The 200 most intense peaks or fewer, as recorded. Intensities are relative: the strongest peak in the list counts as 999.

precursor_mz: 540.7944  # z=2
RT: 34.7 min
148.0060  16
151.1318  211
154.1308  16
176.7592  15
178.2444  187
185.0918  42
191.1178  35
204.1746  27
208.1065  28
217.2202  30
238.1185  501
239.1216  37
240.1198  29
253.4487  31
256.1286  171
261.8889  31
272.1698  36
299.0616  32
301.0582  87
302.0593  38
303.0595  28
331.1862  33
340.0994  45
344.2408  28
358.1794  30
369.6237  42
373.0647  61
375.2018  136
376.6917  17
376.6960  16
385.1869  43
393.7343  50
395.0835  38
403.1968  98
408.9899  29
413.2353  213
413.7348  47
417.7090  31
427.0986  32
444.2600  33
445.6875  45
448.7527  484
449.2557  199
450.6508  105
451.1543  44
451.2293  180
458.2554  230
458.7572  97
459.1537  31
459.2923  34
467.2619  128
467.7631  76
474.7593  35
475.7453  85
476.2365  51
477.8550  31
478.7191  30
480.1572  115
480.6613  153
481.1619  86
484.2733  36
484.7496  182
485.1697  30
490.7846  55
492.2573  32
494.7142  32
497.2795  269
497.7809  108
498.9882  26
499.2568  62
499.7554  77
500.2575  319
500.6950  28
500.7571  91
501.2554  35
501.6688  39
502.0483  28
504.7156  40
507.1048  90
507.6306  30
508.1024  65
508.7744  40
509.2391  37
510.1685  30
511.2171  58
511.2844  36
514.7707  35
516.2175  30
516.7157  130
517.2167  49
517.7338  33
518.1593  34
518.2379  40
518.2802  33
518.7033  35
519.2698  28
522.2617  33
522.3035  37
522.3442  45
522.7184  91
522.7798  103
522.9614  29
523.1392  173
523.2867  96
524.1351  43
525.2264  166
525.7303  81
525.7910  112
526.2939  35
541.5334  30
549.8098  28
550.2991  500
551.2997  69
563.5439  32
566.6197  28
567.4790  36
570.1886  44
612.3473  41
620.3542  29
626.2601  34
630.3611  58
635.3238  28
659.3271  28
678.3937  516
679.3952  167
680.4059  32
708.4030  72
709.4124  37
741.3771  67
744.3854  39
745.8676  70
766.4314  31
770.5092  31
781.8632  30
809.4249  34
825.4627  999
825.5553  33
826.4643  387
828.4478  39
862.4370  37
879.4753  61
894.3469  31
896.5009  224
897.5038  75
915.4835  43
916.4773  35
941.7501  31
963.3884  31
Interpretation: SPAFKVREF, 0.99
Mods: none | Elemental formula: C51H77N13O13 | Precursor mass error: -2.0 ppm | Matched intensity: 49% | Bonds covered: 8 of 8 | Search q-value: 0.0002
Peak annotations: 185.0918 b2, 238.1185 b3-18, 239.1216 b3-18 isotope, 256.1286 b3, 331.1862 y5-17(2+), 375.2018 a4, 385.1869 b4-18, 393.7343 b7(2+), 403.1968 b4, 413.2353 y6(2+), 413.7348 y6(2+) isotope, 444.2600 internal-PAFK, 448.7527 y7(2+), 449.2557 y7(2+) isotope, 451.2293 y3, 458.2554 b8(2+), 458.7572 b8(2+) isotope, 497.2795 y8(2+), 497.7809 y8(2+) isotope, 550.2991 y4, 551.2997 y4 isotope, 612.3473 b6-18, 630.3611 b6, 678.3937 y5, 679.3952 y5 isotope, 825.4627 y6, 826.4643 y6 isotope, 879.4753 y7-17, 896.5009 y7, 897.5038 y7 isotope

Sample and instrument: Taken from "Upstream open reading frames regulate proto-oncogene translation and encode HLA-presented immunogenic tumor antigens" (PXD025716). Organism: Homo sapiens. Sample conditions: material: CD34-enriched hematopoietic progenitor cells from mobilized blood; clinical group: benign (no hematological malignancy); extract: HLA class I peptides (W6/32 immunoaffinity); method: nano-LC-MS/MS, Orbitrap Fusion Lumos, CID, positive. No protease was added before measurement. Fragmentation: CID.